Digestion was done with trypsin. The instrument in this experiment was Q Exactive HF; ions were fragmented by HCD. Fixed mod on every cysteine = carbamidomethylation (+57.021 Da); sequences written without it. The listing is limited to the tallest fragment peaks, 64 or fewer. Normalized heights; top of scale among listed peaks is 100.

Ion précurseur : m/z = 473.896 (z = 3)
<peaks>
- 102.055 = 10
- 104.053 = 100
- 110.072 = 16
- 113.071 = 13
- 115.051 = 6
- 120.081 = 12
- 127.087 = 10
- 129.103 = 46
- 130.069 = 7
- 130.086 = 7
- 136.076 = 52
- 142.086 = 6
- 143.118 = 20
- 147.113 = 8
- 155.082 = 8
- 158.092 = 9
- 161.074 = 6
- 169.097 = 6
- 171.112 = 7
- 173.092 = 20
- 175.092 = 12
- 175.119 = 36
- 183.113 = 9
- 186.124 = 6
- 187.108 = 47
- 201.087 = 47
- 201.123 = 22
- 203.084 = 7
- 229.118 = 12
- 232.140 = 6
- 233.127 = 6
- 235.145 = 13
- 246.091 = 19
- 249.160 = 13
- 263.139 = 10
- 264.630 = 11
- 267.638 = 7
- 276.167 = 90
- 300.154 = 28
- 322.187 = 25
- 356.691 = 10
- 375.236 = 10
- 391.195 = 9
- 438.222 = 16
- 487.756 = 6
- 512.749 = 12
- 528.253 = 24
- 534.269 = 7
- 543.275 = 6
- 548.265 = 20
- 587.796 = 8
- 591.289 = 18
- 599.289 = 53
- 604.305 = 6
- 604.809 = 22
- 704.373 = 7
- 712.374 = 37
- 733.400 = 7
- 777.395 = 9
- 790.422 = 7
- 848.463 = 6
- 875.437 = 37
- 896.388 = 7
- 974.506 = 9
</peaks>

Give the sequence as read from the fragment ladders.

The neutral mass calculated from the precursor m/z 473.896 and charge 3+ is 1418.666 Da.

y ions in order from the C-terminus, measured from water plus a proton (19.018):
y1 175.119: +156.101 = R
y2 276.167: +101.048 = T
y3 391.195: +115.028 = D
y4 528.253: +137.058 = H
y5 599.289: +71.036 = A
y6 712.374: +113.085 = L/I
y7 875.437: +163.063 = Y
y8 974.506: +99.069 = V
From the last y ion to the intact peptide (MH+): 445.17 = a stretch that the mass alone does not identify

b fragments, read from the N-terminus, starting with one proton (1.007):
b(n) 115.051: +114.044 = a mass that would fit N, or G + G
b(n) 246.091: +131.040 = M

Across the two ladders, b 246.091 to the complement of y 974.506: 200.08 = tentatively A + E, order unknown

From these steps alone: {114.044}M{200.08}VYLAHDTR. L = Leu or Ile.

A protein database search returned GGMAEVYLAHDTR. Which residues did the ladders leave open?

- GG: calculated 114.043, observed 114.044
- AE: calculated 200.080, observed 200.08
Its calculated mass is 1418.661 Da, and the precursor gives 1418.666.

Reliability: near certain
Annotation: y1 (175.119), y2 (276.167), y3 (391.195), y4 (528.253), y4^2 (264.630), y5 (599.289), y6 (712.374), y6^2 (356.691), y7 (875.437), y7^2 (438.222), y8 (974.506), y8^2 (487.756), y10^2 (587.796), b2 (115.051), b3 (246.091), y1-NH3 (158.092), y9-H2O^2 (543.275), AE-CO internal (173.092), MA-CO internal (175.092), AE internal (201.087), EV-CO internal (201.123), MA internal (203.084), EV internal (229.118), VY-CO internal (235.145), VY internal (263.139), AEV internal (300.154), LAH internal (322.187), imm(E) (102.055), imm(M) (104.053), imm(H) (110.072), imm(Y) (136.076)